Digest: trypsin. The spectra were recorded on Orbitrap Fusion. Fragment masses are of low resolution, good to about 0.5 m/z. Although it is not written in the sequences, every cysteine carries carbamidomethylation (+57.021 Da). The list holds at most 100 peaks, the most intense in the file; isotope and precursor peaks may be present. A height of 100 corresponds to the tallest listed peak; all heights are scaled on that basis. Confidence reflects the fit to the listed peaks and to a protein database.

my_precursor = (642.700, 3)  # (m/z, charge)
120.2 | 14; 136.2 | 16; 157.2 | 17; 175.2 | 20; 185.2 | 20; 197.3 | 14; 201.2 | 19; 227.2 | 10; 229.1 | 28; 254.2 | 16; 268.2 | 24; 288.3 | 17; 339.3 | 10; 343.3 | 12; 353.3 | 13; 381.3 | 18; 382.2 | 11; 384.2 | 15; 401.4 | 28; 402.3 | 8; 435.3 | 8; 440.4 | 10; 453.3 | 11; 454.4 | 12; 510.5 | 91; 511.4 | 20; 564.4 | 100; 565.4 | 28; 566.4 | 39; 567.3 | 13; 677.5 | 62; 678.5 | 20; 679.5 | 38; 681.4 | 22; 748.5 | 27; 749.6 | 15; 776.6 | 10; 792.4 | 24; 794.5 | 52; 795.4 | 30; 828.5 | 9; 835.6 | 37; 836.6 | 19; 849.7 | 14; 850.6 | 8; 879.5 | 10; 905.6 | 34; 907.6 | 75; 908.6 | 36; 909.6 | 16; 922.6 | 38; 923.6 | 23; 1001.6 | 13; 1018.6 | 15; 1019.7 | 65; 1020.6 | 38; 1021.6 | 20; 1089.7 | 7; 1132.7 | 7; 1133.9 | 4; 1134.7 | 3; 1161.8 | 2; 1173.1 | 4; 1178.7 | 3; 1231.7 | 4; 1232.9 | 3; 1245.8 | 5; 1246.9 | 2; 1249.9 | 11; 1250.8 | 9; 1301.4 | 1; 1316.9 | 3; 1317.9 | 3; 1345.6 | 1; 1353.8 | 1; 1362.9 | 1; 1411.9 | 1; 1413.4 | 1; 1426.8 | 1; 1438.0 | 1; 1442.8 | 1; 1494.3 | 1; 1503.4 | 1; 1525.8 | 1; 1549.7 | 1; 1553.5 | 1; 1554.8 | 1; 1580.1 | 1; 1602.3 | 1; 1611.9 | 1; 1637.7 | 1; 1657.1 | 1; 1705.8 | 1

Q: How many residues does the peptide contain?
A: Length: 17 residues.

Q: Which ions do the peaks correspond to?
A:
m/z 175.2: y1 +R
m/z 288.3: y2 +I
m/z 401.4: y3 +L
m/z 564.4: y4 +Y
m/z 677.5: y5 +I
m/z 339.3: y5++
m/z 748.5: y6 +A
m/z 835.6: y7 +S
m/z 922.6: y8 +S
m/z 1019.7: y9 +P
m/z 510.5: y9++
m/z 1132.7: y10 +L
m/z 1245.8: y11 +L
m/z 1316.9: y12 +A
m/z 849.7: y15++ +PFH
m/z 229.1: b2 +ID
m/z 681.4: b6
m/z 794.5: b7 +L
m/z 907.6: b8 +L
m/z 454.4: b8++
m/z 1178.7: b11 +PSS
m/z 1249.9: b12 +A
m/z 1525.8: b14 +IY
m/z 157.2: y1-H2O
m/z 384.2: y3-NH3
m/z 905.6: y8-NH3
m/z 1231.7: b12-H2O
m/z 201.2: y3++ or a2
m/z 120.2: Imm-F
m/z 136.2: Imm-Y
m/z 402.3: y3 isotope
m/z 565.4: y4 isotope
m/z 678.5: y5 isotope
m/z 749.6: y6 isotope
m/z 795.4: b7 isotope
m/z 836.6: y7 isotope
m/z 908.6: b8 isotope
m/z 923.6: y8 isotope
m/z 1020.6: y9 isotope
m/z 1133.9: y10 isotope
m/z 1232.9: b12-H2O isotope
m/z 1246.9: y11 isotope
m/z 1250.8: b12 isotope

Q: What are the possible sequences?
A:
1) IDPFHALLPSSAIYLIR	confident, 99%

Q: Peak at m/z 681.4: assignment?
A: That peak, m/z 681.4, is b6: the first 6 residues (IDPFHA), charge 1+.

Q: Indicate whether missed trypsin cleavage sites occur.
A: None were missed.

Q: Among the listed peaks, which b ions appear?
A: b2, b6, b7, b8, b11, b12 and b14.

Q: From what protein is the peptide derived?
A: E3 ubiquitin-protein ligase PRT6 (PRT6, F4KCC2), residues 543 to 559; number of other genes with the same peptide: 3.